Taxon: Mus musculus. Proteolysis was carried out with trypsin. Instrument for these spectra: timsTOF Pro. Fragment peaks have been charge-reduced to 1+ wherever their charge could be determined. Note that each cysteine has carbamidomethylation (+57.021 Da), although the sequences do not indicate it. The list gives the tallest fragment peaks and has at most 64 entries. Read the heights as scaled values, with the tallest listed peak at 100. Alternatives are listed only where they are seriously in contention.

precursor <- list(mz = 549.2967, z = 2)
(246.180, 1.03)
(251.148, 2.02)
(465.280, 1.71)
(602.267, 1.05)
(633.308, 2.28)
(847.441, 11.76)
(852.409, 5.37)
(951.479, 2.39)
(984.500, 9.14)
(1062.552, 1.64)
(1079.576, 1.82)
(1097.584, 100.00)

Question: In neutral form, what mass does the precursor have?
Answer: Multiplying (m/z − 1.00728) by 2 gives a neutral mass of 1096.579 Da.

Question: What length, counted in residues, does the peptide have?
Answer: 8 residues long.

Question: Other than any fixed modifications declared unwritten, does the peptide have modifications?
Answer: Yes, this peptide has hydroxyisobutyrylation on K3.

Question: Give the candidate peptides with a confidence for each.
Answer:
* LHK[+86.0368]EEEVK: fairly high

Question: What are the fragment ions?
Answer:
246.180 → y2
251.148 → b2
465.280 → b3
602.267 → internal K[+86.0368]EEE
633.308 → y5
847.441 → y6
852.409 → b6
951.479 → b7
984.500 → y7
1097.584 → parent

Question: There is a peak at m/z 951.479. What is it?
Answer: That's b7 at m/z 951.479, in other words the first 7 residues (LHKEEEV), charge 1+.

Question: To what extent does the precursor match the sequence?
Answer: The error is +2.2 ppm, given a calculated m/z of 549.2955.